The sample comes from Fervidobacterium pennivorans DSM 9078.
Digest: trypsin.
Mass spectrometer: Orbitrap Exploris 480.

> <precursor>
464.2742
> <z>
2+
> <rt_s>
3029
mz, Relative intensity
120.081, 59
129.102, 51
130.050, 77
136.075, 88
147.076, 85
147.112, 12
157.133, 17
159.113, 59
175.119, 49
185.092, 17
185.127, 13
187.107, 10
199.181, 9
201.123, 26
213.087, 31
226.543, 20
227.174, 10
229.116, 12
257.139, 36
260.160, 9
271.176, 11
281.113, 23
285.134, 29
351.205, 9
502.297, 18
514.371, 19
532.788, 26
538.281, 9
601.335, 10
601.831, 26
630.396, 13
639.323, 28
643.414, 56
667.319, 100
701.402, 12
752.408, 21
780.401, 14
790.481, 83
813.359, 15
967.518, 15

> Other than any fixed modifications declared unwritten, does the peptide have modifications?
Modifications to report: none.

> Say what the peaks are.
175.119 y1, 514.371 y4, 643.414 y5, 790.481 y6, 285.134 b2, 271.176 y2-NH3, 257.139 a2, 120.081 imm(F)

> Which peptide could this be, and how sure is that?
1) HFELIIR	high

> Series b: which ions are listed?
b2.

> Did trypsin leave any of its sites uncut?
The peptide contains none.

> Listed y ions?
y1, y4, y5 and y6.

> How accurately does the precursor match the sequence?
The error is +0.1 ppm, given a calculated m/z of 464.2742.